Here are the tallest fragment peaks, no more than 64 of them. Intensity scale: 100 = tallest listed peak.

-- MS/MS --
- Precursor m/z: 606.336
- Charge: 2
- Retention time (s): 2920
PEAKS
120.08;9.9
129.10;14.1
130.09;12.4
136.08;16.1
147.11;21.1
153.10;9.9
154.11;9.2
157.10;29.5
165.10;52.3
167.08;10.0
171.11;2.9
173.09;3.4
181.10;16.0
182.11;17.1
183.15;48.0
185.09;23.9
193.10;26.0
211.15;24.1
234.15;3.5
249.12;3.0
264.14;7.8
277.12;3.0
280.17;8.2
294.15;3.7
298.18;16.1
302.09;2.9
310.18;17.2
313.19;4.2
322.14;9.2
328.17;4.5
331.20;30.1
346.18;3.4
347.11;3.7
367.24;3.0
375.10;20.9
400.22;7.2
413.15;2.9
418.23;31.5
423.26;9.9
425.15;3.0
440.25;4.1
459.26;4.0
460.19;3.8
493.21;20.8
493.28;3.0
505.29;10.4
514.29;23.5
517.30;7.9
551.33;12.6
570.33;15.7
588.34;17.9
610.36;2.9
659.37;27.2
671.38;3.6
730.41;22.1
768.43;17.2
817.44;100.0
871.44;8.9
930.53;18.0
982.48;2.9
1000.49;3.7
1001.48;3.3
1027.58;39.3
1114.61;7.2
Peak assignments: 147.11: y1, 234.15: y2, 331.20: y3, 418.23: y4, 517.30: y5, 588.34: y6, 659.37: y7, 730.41: y8, 817.44: y9, 930.53: y10, 1027.58: y11, 514.29: y11^2, 1114.61: y12, 185.09: b2, 129.10: y1-H2O, 130.09: y1-NH3, 313.19: y3-H2O, 400.22: y4-H2O, 570.33: y6-H2O, 505.29: y11-H2O^2, 167.08: b2-H2O, 264.14: b3-H2O, 157.10: a2, 171.11: internal AV, 183.15: internal PL-CO, 211.15: internal PL, 280.17: internal SPL-H2O, 298.18: internal SPL, 440.25: internal PLSAA
Peptide: PSPLSAAAVSPSK
Posterior probability: 99%
Modifications: none
Chemical formula: C53H90N14O18
Calculated monoisotopic mass: 1210.6558 Da
Matched intensity: 64%
Bonds covered: 12 of 12
Protein match: Reticulon-4 (RTN4, Q9NQC3)
Location: 120-132
Taxon: Homo sapiens
Order taken from the database: none

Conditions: Source organism: Homo sapiens. The fragments were produced by HCD.